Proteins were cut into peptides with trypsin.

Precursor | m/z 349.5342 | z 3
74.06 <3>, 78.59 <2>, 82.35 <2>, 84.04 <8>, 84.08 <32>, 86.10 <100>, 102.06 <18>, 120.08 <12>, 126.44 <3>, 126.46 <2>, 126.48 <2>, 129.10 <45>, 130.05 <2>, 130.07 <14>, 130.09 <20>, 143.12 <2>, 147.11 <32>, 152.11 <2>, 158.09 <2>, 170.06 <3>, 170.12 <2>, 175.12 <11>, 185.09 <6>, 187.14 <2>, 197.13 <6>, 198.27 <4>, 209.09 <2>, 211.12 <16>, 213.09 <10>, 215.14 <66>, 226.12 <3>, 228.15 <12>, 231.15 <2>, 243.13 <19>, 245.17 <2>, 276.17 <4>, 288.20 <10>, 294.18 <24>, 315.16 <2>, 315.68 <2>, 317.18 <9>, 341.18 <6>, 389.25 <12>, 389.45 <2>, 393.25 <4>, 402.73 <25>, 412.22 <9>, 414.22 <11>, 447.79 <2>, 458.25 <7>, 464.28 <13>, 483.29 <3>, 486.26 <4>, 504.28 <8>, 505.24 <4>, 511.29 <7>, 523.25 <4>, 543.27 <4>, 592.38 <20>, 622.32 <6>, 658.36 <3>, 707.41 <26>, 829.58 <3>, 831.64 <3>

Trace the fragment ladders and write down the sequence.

With a charge of 3+, the precursor at m/z 349.5342 amounts to 1045.581 Da as a neutral molecule.

y series | from C-terminus | start H2O + H+ (19.018):
y1 147.11: +128.09 = K
y2 294.18: +147.07 = F
y3 393.25: +99.07 = V
y4 464.28: +71.03 = A
y5 592.38: +128.10 = K
y6 707.41: +115.03 = D
Last y ion to MH+: 339.18 = unidentified residues

The steps fix <gap 339.18>DKAVFK, where a mass stands for residues that they leave open.

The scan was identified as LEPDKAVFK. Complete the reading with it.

The gap of 339.18 is LEP, calculated 339.179.
Total: 1045.581 Da calculated, 1045.581 Da from the precursor.

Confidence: 99%
Peak identities: 74.06 y1++ | 84.04 imm E-H2O | 84.08 imm K-NH3 | 86.10 imm L/I | 102.06 imm E | 120.08 imm F | 129.10 y1-H2O | 130.09 y1-NH3 | 147.11 y1 | 185.09 internal PD-CO | 197.13 y3++ | 213.09 internal PD | 215.14 a2 | 243.13 b2 | 276.17 y2-H2O | 294.18 y2 | 315.16 internal DKA | 341.18 internal PDK | 393.25 y3 | 402.73 y7++ | 412.22 internal PDKA | 458.25 y8-H2O++ | 464.28 y4 | 511.29 internal PDKAV | 592.38 y5 | 707.41 y6
Probably co-isolated: ARWEDTLR, 3+, precursor 349.52. Ions: 175.12 y1 | 228.15 b2 | 288.20 y2 | 389.25 y3 | 414.22 b3 | 504.28 y4 | 543.27 b4